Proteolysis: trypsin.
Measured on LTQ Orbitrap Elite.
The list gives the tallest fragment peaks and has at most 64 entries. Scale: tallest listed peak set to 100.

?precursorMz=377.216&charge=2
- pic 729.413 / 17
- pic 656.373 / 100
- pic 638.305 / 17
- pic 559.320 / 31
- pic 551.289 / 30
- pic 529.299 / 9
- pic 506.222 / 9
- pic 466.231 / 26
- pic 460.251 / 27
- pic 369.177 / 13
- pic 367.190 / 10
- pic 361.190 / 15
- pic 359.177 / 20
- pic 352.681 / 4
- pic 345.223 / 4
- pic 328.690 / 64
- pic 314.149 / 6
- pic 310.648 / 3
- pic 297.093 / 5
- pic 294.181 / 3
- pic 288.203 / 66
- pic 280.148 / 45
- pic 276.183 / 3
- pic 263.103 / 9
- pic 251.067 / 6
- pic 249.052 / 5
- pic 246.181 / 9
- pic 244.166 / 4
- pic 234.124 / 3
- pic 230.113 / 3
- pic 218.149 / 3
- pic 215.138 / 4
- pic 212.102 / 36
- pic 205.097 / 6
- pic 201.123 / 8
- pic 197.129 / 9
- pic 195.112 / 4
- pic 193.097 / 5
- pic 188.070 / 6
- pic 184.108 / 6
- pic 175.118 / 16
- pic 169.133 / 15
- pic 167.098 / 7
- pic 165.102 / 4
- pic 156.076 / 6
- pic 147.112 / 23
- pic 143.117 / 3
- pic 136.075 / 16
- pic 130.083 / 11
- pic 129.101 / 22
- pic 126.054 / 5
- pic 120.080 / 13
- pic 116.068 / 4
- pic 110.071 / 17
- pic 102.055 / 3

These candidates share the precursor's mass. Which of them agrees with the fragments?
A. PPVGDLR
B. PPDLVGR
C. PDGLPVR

Which one? A, PPVGDLR. Matched ions (b and y): 9 for A, 5 for B and 3 for C.

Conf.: 95%
Peak assignments:
  175.118 y1
  288.203 y2
  460.251 y4
  559.320 y5
  656.373 y6
  328.690 y6++
  195.112 b2
  294.181 b3
  466.231 b5
  169.133 PV-CO internal
  197.129 PV internal
  369.177 PVGD internal